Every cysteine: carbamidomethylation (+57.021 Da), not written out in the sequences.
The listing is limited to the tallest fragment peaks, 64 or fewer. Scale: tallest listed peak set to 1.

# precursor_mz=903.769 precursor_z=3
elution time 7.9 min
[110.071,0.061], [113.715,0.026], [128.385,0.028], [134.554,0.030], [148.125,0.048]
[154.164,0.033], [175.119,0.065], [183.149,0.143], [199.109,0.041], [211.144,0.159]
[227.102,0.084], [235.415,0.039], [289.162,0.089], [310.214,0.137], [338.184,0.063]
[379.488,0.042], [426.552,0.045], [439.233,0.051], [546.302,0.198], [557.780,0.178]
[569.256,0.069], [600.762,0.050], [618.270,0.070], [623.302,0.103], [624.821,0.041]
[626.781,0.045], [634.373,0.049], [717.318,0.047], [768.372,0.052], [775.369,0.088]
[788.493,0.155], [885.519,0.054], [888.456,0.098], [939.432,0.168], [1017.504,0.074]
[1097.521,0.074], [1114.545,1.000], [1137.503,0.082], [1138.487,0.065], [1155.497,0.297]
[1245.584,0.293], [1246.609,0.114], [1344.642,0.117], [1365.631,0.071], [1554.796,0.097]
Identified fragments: 175.119 = y1, 289.162 = y2, 546.302 = y4, 775.369 = y6, 888.456 = y7, 1017.504 = y8, 1114.545 = y9, 557.780 = y9++, 1245.584 = y10, 623.302 = y10++, 1344.642 = y11, 1554.796 = y13, 338.184 = b3, 439.233 = b4, 768.372 = b7, 939.432 = b9, 1155.497 = b11, 626.781 = b12++, 1365.631 = b13, 1097.521 = y9-NH3, 1137.503 = b11-H2O, 1138.487 = b11-NH3, 569.256 = b11-H2O++, 618.270 = b12-NH3++, 183.149 = int. PL-CO, 199.109 = int. EP-CO, 211.144 = int. PL, 227.102 = int. EP, 310.214 = int. PLV, 110.071 = Imm-H
ID: SLHTNTNGNSEPLVMPEINDKENR
Confidence in the match: near certain, 99%
Calculated monoisotopic mass: 2708.2824 Da; Bond coverage: 15 of 23; Precursor neutral mass: 2708.285 Da; Residues the ladder does not order: S1-H3, N5-N7, G8-N9, S10-E11, N19-D20, K21-E22

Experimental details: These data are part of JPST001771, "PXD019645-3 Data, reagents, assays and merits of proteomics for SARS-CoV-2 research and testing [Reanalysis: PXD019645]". Recorded for this sample: material: cells. Proteins were digested with trypsin. MS/MS acquired on Orbitrap Fusion Lumos.